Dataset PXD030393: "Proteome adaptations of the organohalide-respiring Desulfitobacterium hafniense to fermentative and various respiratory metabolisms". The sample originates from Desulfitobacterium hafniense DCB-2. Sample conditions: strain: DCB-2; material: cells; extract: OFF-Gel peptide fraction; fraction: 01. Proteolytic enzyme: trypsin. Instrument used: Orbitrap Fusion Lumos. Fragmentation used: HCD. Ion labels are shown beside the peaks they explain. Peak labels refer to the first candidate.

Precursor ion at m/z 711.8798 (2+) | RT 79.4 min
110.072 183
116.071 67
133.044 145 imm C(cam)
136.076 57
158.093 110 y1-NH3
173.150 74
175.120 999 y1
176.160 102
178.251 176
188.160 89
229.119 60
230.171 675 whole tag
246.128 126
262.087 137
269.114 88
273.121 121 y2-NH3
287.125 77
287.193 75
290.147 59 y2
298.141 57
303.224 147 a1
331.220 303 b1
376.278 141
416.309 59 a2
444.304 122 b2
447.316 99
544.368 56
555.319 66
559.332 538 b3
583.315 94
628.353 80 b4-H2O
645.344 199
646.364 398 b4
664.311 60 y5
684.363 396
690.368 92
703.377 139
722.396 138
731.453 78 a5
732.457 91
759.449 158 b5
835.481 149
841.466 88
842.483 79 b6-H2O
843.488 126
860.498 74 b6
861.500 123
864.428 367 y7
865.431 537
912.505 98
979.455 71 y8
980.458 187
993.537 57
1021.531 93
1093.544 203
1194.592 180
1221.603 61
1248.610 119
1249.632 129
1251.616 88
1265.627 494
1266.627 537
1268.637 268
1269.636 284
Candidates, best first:
1) [TMT6plex]-TIDSITC[Carbamidomethyl]IDR (almost certain)
Modifications: a TMT 6/10/11-plex tag on the N-terminus and carbamidomethylation on C7; Chemical formula: C56[13C]4H104N15[15N]O21S; Error: +4.4 ppm; Intensity explained: 41%; Bond coverage: 8 of 9; Protein's organism: Desulfitobacterium hafniense